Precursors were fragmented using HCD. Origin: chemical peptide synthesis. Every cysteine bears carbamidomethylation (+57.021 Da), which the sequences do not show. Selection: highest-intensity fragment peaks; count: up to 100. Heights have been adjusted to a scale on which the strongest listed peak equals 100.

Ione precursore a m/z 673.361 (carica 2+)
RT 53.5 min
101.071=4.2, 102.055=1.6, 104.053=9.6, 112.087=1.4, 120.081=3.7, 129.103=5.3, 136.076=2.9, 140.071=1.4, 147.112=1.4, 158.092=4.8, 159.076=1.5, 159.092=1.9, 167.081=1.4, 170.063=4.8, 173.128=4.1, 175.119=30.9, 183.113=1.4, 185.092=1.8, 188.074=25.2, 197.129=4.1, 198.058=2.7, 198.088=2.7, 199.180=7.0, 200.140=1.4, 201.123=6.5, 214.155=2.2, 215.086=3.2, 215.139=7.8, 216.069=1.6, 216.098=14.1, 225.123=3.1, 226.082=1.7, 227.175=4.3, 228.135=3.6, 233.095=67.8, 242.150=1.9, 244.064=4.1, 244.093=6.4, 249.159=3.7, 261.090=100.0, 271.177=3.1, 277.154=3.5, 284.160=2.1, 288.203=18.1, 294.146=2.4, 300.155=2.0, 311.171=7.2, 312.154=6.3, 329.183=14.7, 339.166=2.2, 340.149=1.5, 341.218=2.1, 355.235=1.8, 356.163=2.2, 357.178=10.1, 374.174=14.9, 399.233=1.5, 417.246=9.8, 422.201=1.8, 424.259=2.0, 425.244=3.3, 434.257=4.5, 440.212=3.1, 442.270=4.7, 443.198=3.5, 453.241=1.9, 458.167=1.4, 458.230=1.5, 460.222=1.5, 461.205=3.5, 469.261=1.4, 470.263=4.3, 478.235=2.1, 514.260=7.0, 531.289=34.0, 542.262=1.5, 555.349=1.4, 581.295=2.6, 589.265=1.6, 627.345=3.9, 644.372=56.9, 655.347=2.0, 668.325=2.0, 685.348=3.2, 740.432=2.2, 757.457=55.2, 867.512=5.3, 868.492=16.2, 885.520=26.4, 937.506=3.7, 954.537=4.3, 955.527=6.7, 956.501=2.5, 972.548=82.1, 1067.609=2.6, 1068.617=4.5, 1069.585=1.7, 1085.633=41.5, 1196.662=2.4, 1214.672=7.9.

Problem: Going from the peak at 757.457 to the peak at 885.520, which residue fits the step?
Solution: Peak-to-peak difference 128.063; matches glutamine (Q), residue mass 128.059.

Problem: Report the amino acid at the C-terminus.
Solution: R (arginine).

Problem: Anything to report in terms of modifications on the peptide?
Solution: No modification to report.

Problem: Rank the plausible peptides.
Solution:
1. MELSQLLNEIR (0.99)

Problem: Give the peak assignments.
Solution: 101.071 [Imm-Q], 102.055 [Imm-E], 104.053 [Imm-M], 112.087 [Imm-R-NH3], 158.092 [y1-NH3], 173.128 [int. LS-CO], 175.119 [y1], 183.113 [int. LS-H2O], 198.088 [int. SQ-H2O], 199.180 [int. LL-CO], 200.140 [int. LN-CO], 201.123 [int. LS], 214.155 [int. QL-CO], 216.098 [int. SQ], 226.082 [int. NE-H2O], 227.175 [int. LL], 228.135 [int. LN], 233.095 [a2], 242.150 [int. QL], 244.093 [int. NE], 261.090 [b2], 271.177 [y2-NH3], 288.203 [y2], 311.171 [int. LSQ-H2O], 329.183 [int. LSQ], 339.166 [int. LNE-H2O], 341.218 [int. LLN], 355.235 [int. QLL], 356.163 [b3-H2O], 357.178 [int. LNE], 374.174 [b3], 399.233 [y3-H2O], 417.246 [y3], 434.257 [y7-H2O^2+], 443.198 [b4-H2O], 461.205 [b4], 470.263 [int. LLNE], 514.260 [y4-NH3], 531.289 [y4], 589.265 [b5], 627.345 [y5-NH3], 644.372 [y5], 740.432 [y6-NH3], 757.457 [y6], 867.512 [y7-H2O], 868.492 [y7-NH3], 885.520 [y7], 954.537 [y8-H2O], 955.527 [y8-NH3], 972.548 [y8], 1085.633 [y9], 1196.662 [y10-H2O], 1214.672 [y10]

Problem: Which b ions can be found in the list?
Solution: b2, b3, b4 and b5.

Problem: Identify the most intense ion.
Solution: mz=261.090; ion=b2; description=the first 2 residues (ME), charge 1+